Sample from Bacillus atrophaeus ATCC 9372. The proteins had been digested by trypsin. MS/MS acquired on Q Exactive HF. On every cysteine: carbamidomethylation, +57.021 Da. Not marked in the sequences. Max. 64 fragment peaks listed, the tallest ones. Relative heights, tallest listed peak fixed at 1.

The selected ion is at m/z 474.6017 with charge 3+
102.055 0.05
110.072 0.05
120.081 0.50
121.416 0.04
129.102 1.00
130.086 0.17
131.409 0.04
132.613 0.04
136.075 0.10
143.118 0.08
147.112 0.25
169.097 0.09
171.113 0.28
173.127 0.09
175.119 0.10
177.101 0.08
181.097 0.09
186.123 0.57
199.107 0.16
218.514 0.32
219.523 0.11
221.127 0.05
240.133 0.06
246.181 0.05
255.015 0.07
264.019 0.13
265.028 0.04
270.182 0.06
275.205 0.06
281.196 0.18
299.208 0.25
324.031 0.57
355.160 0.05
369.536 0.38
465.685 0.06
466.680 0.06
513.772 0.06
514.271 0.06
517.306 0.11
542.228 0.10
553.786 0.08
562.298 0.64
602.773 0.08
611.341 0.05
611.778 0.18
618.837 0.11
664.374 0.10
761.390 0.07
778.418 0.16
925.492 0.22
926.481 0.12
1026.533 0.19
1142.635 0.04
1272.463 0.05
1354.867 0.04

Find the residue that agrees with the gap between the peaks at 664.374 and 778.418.
The interval measures 114.044 and matches asparagine (N), residue mass 114.043.

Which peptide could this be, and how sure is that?
GKIPTFNFNQKK
Estimated confidence: very high, 99%

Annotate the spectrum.
F immonium at 120.081, y1-H2O+ at 129.102, y1-NH3+ at 130.086, y1+ at 147.112, b2-NH3+ at 169.097, PT-CO internal at 171.113, PT-H2O internal at 181.097, b2+ at 186.123, PT internal at 199.107, y2+ at 275.205, b3-H2O+ at 281.196, b3+ at 299.208, y8++ at 513.772, y8++ isotope at 514.271, y4+ at 517.306, y9-NH3++ at 553.786, y9++ at 562.298, y10++ at 618.837, y5+ at 664.374, y6-NH3+ at 761.390, y6+ at 778.418, y7+ at 925.492, y8+ at 1026.533

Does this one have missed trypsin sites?
Yes, 2: after K2 and K11.